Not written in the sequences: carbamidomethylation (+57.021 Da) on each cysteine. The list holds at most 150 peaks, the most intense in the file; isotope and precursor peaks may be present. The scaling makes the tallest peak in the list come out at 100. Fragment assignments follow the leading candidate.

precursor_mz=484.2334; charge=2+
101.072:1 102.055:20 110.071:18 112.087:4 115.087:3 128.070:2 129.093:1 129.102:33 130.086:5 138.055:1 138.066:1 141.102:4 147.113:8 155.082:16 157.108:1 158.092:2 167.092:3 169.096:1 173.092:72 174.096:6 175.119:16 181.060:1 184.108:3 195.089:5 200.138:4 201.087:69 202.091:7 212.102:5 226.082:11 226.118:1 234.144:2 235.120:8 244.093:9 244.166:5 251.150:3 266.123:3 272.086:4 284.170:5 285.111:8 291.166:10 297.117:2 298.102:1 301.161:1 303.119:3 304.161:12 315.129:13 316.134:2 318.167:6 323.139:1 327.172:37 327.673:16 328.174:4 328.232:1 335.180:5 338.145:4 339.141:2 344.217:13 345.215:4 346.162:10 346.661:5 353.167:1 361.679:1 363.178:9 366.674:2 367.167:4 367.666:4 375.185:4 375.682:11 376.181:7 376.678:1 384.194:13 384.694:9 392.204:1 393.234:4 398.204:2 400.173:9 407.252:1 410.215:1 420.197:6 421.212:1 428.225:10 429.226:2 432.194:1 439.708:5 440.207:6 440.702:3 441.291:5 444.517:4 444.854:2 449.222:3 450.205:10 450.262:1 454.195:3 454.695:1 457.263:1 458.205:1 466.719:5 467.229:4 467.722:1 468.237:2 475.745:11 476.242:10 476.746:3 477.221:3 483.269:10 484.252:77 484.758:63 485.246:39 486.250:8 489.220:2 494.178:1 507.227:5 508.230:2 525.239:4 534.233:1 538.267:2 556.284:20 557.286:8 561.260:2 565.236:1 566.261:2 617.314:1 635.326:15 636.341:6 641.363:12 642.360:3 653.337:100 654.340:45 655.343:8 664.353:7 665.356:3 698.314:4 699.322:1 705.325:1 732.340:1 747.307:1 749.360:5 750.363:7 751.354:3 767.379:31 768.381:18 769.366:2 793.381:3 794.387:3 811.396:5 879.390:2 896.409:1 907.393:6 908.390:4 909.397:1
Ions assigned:
* 147.11 = y1
* 234.14 = y2
* 291.17 = y3
* 428.23 = y4
* 556.28 = y6
* 653.34 = y7
* 327.17 = y7(2+)
* 767.38 = y8
* 384.19 = y8(2+)
* 201.09 = b2
* 315.13 = b3
* 129.10 = y1-18
* 130.09 = y1-17
* 410.22 = y4-18
* 635.33 = y7-18
* 318.17 = y7-18(2+)
* 375.19 = y8-18(2+)
* 375.68 = y8-17(2+)
* 879.39 = y9-17
* 439.71 = y9-18(2+)
* 297.12 = b3-18
* 298.10 = b3-17
* 173.09 = a2
* 141.10 = internal PA-28
* 167.09 = internal GH-28
* 169.10 = internal PA
* 184.11 = internal NP-28
* 195.09 = internal GH
* 212.10 = internal NP
* 226.08 = internal EN-18
* 226.12 = internal PAG
* 244.09 = internal EN
* 266.12 = internal AGH
* 339.14 = internal GHGS
* 363.18 = internal PAGH
* 420.20 = internal PAGHG
* 507.23 = internal PAGHGS
* 102.06 = E immonium
* 110.07 = H immonium
* 174.10 = a2 iso1
* 202.09 = b2 iso1
* 316.13 = b3 iso1
* 327.67 = y7(2+) iso1
* 328.17 = y7(2+) iso2
* 376.18 = y8-17(2+) iso1
* 384.69 = y8(2+) iso1
* 429.23 = y4 iso1
* 508.23 = internal PAGHGS iso1
* 557.29 = y6 iso1
* 654.34 = y7 iso1
* 655.34 = y7 iso2
* 768.38 = y8 iso1
Candidate peptides:
1) AENPAGHGSK	0.99
Explained intensity: 56%
Bonds covered: 7 of 9
Precursor neutral mass: 966.452 Da
Residues the ladder does not order: A1-E2, A5-G6

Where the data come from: Sample species: Homo sapiens. Sample details: material: cell line; strain: A2780CP70. The protein sample was treated with trypsin for digestion. Fragmentation method: HCD.